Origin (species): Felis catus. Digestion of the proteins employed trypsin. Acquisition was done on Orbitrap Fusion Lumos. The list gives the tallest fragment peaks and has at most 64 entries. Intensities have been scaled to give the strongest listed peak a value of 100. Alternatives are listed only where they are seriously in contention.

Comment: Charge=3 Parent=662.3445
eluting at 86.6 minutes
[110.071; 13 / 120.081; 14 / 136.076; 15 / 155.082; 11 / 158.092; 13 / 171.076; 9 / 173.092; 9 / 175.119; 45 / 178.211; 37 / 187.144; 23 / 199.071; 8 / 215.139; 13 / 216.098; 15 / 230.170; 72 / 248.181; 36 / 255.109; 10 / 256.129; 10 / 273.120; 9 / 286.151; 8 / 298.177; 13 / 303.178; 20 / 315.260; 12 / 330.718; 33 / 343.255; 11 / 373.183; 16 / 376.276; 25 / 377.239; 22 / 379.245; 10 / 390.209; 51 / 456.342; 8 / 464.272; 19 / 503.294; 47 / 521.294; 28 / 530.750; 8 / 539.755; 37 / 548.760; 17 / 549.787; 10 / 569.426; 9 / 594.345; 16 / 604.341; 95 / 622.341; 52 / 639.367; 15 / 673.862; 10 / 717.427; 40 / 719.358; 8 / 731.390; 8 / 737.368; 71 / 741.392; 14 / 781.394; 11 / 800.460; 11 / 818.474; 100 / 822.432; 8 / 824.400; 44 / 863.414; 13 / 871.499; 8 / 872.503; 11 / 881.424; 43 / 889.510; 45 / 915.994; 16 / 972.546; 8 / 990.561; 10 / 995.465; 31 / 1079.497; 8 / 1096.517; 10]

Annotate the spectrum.
175.119 (y1) | 303.178 (y3) | 390.209 (y4) | 503.294 (y5) | 604.341 (y6) | 717.427 (y7) | 818.474 (y8) | 889.510 (y9) | 990.561 (y10) | 377.239 (b1) | 464.272 (b2) | 521.294 (b3) | 622.341 (b4) | 737.368 (b5) | 824.400 (b6) | 881.424 (b7) | 995.465 (b8) | 1096.517 (b9) | 158.092 (y1-NH3) | 286.151 (y3-NH3) | 373.183 (y4-NH3) | 800.460 (y8-H2O) | 871.499 (y9-H2O) | 972.546 (y10-H2O) | 719.358 (b5-H2O) | 863.414 (b7-H2O) | 594.345 (a4) | 155.082 (internal TA-H2O) | 173.092 (internal TA) | 187.144 (internal TL-CO) | 215.139 (internal TL) | 216.098 (internal NT) | 255.109 (internal GNT-H2O) | 273.120 (internal GNT) | 120.081 (F immonium) | 230.170 (intact tag)

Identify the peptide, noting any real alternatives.
[TMT6plex]-FSGTN[Deamidated]SGNTATLTISGAR
How sure: firm, 99%
Other possibilities: nothing close

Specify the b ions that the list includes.
b1, b2, b3, b4, b5, b6, b7, b8 and b9.

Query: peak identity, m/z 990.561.
The m/z 990.561 peak is y10, meaning the last 10 residues (TATLTISGAR), charge 1+.